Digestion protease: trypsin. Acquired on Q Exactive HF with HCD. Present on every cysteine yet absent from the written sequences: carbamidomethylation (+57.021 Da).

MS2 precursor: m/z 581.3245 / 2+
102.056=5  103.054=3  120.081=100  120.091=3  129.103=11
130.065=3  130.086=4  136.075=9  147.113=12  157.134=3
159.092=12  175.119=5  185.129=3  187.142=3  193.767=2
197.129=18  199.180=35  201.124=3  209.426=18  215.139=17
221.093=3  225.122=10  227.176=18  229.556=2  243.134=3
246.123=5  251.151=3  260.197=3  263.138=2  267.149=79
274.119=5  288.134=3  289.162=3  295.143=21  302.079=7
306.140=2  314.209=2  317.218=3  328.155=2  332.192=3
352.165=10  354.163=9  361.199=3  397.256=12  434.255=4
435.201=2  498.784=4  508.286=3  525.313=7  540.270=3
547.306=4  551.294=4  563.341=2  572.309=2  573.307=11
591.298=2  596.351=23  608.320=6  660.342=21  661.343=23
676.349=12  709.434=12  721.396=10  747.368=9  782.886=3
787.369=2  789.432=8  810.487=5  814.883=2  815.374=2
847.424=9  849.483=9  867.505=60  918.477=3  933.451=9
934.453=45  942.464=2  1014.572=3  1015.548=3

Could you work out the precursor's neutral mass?
Using (m/z − 1.00728) × 2, the mass is 1160.634 Da.

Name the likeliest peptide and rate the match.
FFGTIAQHLK
P(correct): 0.99
Alternative assignments: none close

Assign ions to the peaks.
120.081 Imm-F, 267.149 a2, 867.505 y8, 596.351 y5, 295.143 b2, 197.129 int TI-H2O, 215.139 int TI, 397.256 y3, 709.434 y6, 147.113 y1, 129.103 y1-H2O, 352.165 b3, 525.313 y4, 810.487 y7, 130.086 y1-NH3, 434.255 y8 2+, 498.784 y9-H2O 2+, 508.286 y4-NH3, 251.151 int HL, 157.134 int IA-CO, 260.197 y2, 1014.572 y9, 187.142 int TI-CO, 185.129 int IA, 435.201 b4-H2O

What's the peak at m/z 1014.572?
Ion: y9. m/z: 1014.572. Corresponds to the last 9 residues (FGTIAQHLK), charge 1+.

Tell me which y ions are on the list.
y1, y2, y3, y4, y5, y6, y7, y8 and y9.

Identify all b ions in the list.
b2 and b3.

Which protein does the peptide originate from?
Glucose-6-phosphate 1-dehydrogenase (zwf, A0A3Q8D1A3, Liquorilactobacillus nagelii), residues 121 to 130 (not unique: other genes encoding it, 1).